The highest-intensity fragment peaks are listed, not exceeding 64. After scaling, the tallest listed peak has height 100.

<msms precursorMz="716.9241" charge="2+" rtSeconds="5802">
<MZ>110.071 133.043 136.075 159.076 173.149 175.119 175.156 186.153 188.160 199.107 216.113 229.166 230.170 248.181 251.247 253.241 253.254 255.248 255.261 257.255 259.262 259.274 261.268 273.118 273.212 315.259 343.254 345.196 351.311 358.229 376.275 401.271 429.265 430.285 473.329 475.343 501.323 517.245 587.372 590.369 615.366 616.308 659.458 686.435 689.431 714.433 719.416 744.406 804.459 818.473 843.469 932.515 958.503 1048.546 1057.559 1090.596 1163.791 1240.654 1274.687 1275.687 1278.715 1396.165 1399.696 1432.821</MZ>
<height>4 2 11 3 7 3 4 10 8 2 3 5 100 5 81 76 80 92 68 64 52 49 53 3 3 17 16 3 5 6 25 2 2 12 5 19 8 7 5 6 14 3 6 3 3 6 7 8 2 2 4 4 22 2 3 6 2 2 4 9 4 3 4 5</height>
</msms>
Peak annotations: 376.275 y1 +K[TMT6plex], 475.343 y2 +V, 590.369 y3 +D, 719.416 y4 +E, 818.473 y5 +V, 932.515 y6 +N, 1090.596 y8 +SA, 343.254 b1 +[TMT6plex]-I, 430.285 b2 +S, 501.323 b3 +A, 615.366 b4 +N, 714.433 b5 +V, 843.469 b6 +E, 958.503 b7 +D, 315.259 a1, 473.329 a3, 587.372 a4, 686.435 a5, 230.170 intact tag
Best candidate: [TMT6plex]-ISANVEDVK[TMT6plex]
Posterior probability: 99%
Modifications: a TMT 6/10/11-plex tag on the N-terminus and a TMT 6/10/11-plex tag on K9
Molecular formula: C57[13C]8H111N13[15N]2O20
Calculated monoisotopic mass: 1431.8339 Da
Precursor mass error: -0.2 ppm
Matched intensity: 27%
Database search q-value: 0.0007
Source protein: Syntaxin 1A (MGAL_10B004817, A0A8B6G7U4)
Residues: 49-57
Organism: Mytilus galloprovincialis
Residues whose order the peaks leave open: none

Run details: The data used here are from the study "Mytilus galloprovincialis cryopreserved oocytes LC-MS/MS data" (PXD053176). The sample analysed here came from Mytilus galloprovincialis. Experimental condition: material: oocytes; multiplexed conditions: seawater control, DMSO 1.5 M, ethylene glycol 1.5 M, each cryoprotectant with flash freezing or monitored slow freezing; fraction: 3. Digestion protease: trypsin. Instrument: LTQ Orbitrap Elite.